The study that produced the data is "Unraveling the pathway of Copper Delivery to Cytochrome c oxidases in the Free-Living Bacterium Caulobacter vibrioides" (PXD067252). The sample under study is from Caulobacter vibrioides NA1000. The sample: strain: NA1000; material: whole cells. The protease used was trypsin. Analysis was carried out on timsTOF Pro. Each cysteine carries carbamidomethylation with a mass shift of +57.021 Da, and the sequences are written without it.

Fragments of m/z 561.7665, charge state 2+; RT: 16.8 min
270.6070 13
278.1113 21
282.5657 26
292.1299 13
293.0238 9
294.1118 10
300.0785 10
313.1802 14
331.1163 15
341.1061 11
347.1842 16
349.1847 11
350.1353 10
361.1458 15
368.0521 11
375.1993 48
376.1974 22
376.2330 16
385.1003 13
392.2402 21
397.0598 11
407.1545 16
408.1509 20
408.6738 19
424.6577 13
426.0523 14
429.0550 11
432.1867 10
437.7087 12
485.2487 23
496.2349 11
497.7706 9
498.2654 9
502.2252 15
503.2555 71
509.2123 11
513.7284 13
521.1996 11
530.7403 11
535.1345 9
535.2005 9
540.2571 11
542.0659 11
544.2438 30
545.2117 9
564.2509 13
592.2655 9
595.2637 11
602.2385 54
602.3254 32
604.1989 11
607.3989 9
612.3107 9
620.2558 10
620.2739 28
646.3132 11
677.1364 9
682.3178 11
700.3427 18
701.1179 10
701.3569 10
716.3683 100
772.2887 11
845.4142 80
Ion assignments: y_6 716.3683 | y_7 845.4142 | y_4 503.2555 | y_3 375.1993 | y_5 602.3254 | b_6 620.2739 | y_4-H2O 485.2487 | b_3 278.1113 | b_4 407.1545 | y_8-NH3(2+) 496.2349 | b_5 521.1996 | internal-GYE 350.1353
First choice: GGYENVQAER
Reliability: very strong
Modified residues: none | Theoretical neutral mass: 1121.5102 Da | Source protein: Protease HtpX homolog (htpX, B8H051) | Position in protein: 239-248 | Protein's organism: Caulobacter vibrioides | Neutral mass: 1121.518 Da | Stretches of unproven order: G1-Y3, A8-R10